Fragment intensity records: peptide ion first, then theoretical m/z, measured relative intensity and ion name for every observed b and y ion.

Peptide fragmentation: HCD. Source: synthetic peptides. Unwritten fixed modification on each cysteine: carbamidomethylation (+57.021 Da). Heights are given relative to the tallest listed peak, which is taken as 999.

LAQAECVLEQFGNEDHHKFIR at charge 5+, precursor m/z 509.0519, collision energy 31
175.119 / 166 = y1
185.128 / 139 = b2
279.833 / 10 = y6^3+
282.187 / 63 = y4^2+
288.203 / 60 = y2
313.187 / 288 = b3
350.716 / 137 = y5^2+
361.189 / 13 = y8^3+
384.224 / 230 = b4
399.204 / 18 = y9^3+
418.211 / 67 = y10^3+
419.246 / 355 = y6^2+
435.271 / 225 = y3
467.234 / 179 = y11^3+
476.759 / 135 = y7^2+
509.920 / 77 = y12^3+
513.267 / 236 = b5
552.934 / 29 = y13^3+
563.366 / 207 = y4
590.629 / 109 = y14^3+
598.302 / 243 = y9^2+
626.813 / 999 = y10^2+
673.297 / 334 = b6
676.995 / 26 = y16^3+
700.347 / 843 = y11^2+
764.376 / 246 = y12^2+
772.366 / 135 = b7
828.898 / 253 = y13^2+
837.484 / 102 = y6
885.440 / 105 = y14^2+
885.450 / 105 = b8
952.511 / 31 = y7
1081.554 / 16 = y8
1252.618 / 25 = y10

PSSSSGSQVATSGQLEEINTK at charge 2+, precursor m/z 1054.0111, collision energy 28
147.113 / 61 = y1
185.092 / 64 = b2
248.160 / 158 = y2
272.124 / 69 = b3
359.156 / 76 = b4
362.203 / 442 = y3
475.287 / 191 = y4
590.242 / 85 = b7
604.330 / 242 = y5
718.300 / 207 = b8
733.373 / 186 = y6
817.369 / 483 = b9
846.457 / 179 = y7
888.406 / 256 = b10
961.969 / 67 = y19^2+
989.453 / 175 = b11
1031.537 / 318 = y9
1076.485 / 53 = b12
1118.569 / 470 = y10
1133.507 / 53 = b13
1219.616 / 544 = y11
1261.566 / 94 = b14
1290.654 / 999 = y12
1389.722 / 325 = y13
1517.781 / 82 = y14
1604.813 / 54 = y15
1661.834 / 109 = y16
1745.819 / 99 = b18
1748.866 / 59 = y17

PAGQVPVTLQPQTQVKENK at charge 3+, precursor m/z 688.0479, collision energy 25
147.113 / 24 = y1
169.097 / 117 = b2
226.119 / 111 = b3
261.156 / 78 = y2
354.177 / 246 = b4
390.198 / 36 = y3
453.246 / 545 = b5
518.293 / 53 = y4
536.293 / 473 = y9^2+
649.367 / 88 = b7
707.388 / 45 = y12^2+
750.414 / 105 = b8
805.449 / 999 = y14^2+
846.468 / 93 = y7
854.983 / 211 = y15^2+
863.499 / 90 = b9
919.013 / 43 = y16^2+
947.523 / 280 = y17^2+
983.042 / 83 = y18^2+
991.557 / 132 = b10
1071.579 / 525 = y9
1199.638 / 41 = y10

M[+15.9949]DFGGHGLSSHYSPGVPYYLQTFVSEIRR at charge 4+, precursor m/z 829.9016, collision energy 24
175.119 / 33 = y1
222.656 / 34 = y3^2+
263.070 / 99 = b2
410.138 / 89 = b3
557.967 / 27 = y13^3+
571.738 / 230 = b11^2+
642.348 / 62 = y16^3+
653.269 / 282 = b12^2+
661.240 / 56 = b6
696.786 / 405 = b13^2+
771.399 / 73 = y19^3+
823.357 / 150 = b16^2+
829.420 / 999 = y21^3+
836.446 / 294 = y13^2+
886.122 / 57 = y23^3+
914.491 / 67 = y15^2+
931.808 / 43 = y24^3+
963.018 / 462 = y16^2+
969.823 / 135 = y26^3+
1006.534 / 344 = y17^2+
1018.846 / 96 = y27^3+
1057.188 / 33 = y28^3+
1088.065 / 146 = y18^2+

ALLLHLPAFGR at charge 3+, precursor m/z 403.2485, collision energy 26
175.119 / 18 = y1
185.128 / 199 = b2
190.108 / 4 = y3^2+
232.140 / 23 = y2
274.153 / 136 = y5^2+
274.681 / 6 = b5^2+
298.213 / 21 = b3
330.695 / 13 = y6^2+
379.209 / 84 = y3
399.224 / 479 = y7^2+
411.297 / 3 = b4
450.246 / 69 = y4
455.767 / 212 = y8^2+
512.309 / 541 = y9^2+
547.299 / 999 = y5
568.851 / 133 = y10^2+
660.383 / 295 = y6
797.442 / 103 = y7
829.529 / 3 = b8
910.526 / 14 = y8

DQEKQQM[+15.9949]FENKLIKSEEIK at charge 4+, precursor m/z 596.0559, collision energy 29
147.113 / 559 = y1
244.093 / 510 = b2
260.197 / 472 = y2
367.208 / 47 = y6^2+
373.135 / 95 = b3
379.177 / 47 = b6^2+
389.239 / 94 = y3
452.695 / 80 = b7^2+
480.292 / 53 = y8^2+
493.280 / 70 = y12^3+
518.282 / 53 = y4
542.292 / 89 = y13^3+
584.978 / 62 = y14^3+
601.361 / 140 = y10^2+
605.314 / 201 = y5
621.980 / 170 = b15^3+
629.289 / 99 = b5
665.882 / 193 = y11^2+
670.363 / 301 = y16^3+
713.377 / 999 = y17^3+
733.409 / 273 = y6
739.417 / 460 = y12^2+
757.348 / 85 = b6
812.934 / 192 = y13^2+
846.493 / 128 = y7
932.467 / 64 = b15^2+
940.993 / 79 = y15^2+
959.577 / 71 = y8

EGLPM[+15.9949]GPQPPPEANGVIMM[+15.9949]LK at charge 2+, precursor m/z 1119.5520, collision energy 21
260.197 / 8 = y2
407.232 / 18 = y3
538.273 / 56 = y4
544.244 / 38 = b5
601.265 / 29 = b6
651.357 / 46 = y5
706.867 / 18 = y13^2+
807.447 / 24 = y7
819.423 / 22 = y15^2+
826.376 / 253 = b8
847.934 / 48 = y16^2+
921.490 / 23 = y8
923.429 / 20 = b9
969.978 / 999 = y18^2+
992.527 / 24 = y9
1026.520 / 60 = y19^2+
1055.031 / 16 = y20^2+
1218.622 / 10 = y11
1246.577 / 14 = b12
1315.675 / 60 = y12
1317.614 / 9 = b13
1412.728 / 452 = y13
1431.657 / 10 = b14
1587.747 / 22 = b16
1637.839 / 49 = y15
1694.860 / 30 = y16
1841.896 / 9 = y17

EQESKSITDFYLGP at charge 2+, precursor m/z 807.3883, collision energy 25
116.071 / 445 = y1
173.092 / 999 = y2
258.108 / 87 = b2
286.176 / 292 = y3
387.151 / 18 = b3
449.239 / 97 = y4
474.183 / 16 = b4
583.272 / 249 = b10^2+
602.278 / 38 = b5
664.804 / 320 = b11^2+
689.310 / 16 = b6
721.346 / 87 = b12^2+
749.857 / 105 = b13^2+
802.394 / 87 = b7
812.383 / 15 = y7
903.442 / 57 = b8
1018.469 / 86 = b9
1165.537 / 206 = b10
1227.626 / 39 = y11
1328.600 / 296 = b11
1356.668 / 36 = y12
1441.685 / 293 = b12
1498.706 / 74 = b13

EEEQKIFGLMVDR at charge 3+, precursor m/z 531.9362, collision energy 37
175.119 / 570 = y1
195.111 / 13 = y3^2+
259.092 / 47 = b2
260.631 / 20 = y4^2+
290.146 / 164 = y2
389.214 / 582 = y3
520.255 / 999 = y4
539.807 / 16 = y9^2+
633.339 / 200 = y5
690.360 / 780 = y6
757.373 / 43 = b6
837.429 / 645 = y7
950.513 / 243 = y8
961.463 / 17 = b8
1078.608 / 55 = y9

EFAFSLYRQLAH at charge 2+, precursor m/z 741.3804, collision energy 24
156.077 / 814 = y1
227.114 / 328 = y2
277.118 / 89 = b2
348.155 / 133 = b3
567.806 / 117 = y9^2+
603.325 / 225 = y10^2+
624.358 / 109 = y5
676.859 / 120 = y11^2+
787.421 / 169 = y6
900.505 / 115 = y7
987.537 / 295 = y8
1134.605 / 130 = y9
1205.643 / 92 = y10
1255.647 / 288 = b10
1326.684 / 999 = b11

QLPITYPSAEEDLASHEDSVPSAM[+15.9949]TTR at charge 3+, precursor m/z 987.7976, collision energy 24
175.119 / 15 = y1
242.150 / 195 = b2
339.203 / 28 = b3
390.189 / 11 = y7^2+
452.287 / 22 = b4
524.250 / 9 = y4
553.334 / 30 = b5
673.804 / 9 = y12^2+
716.398 / 53 = b6
717.320 / 22 = y13^2+
779.372 / 163 = y7
809.380 / 20 = y15^2+
866.894 / 21 = y16^2+
931.415 / 9 = y17^2+
965.472 / 53 = y9
995.937 / 18 = y18^2+
1031.455 / 16 = y19^2+
1074.971 / 33 = y20^2+
1080.499 / 28 = y10
1092.011 / 83 = b20^2+
1123.498 / 999 = y21^2+
1205.029 / 214 = y22^2+
1209.542 / 37 = y11
1255.553 / 326 = y23^2+
1312.095 / 57 = y24^2+
1346.600 / 24 = y12
1360.621 / 639 = y25^2+
1433.633 / 18 = y13
1504.670 / 12 = y14
1617.754 / 10 = y15
1732.781 / 8 = y16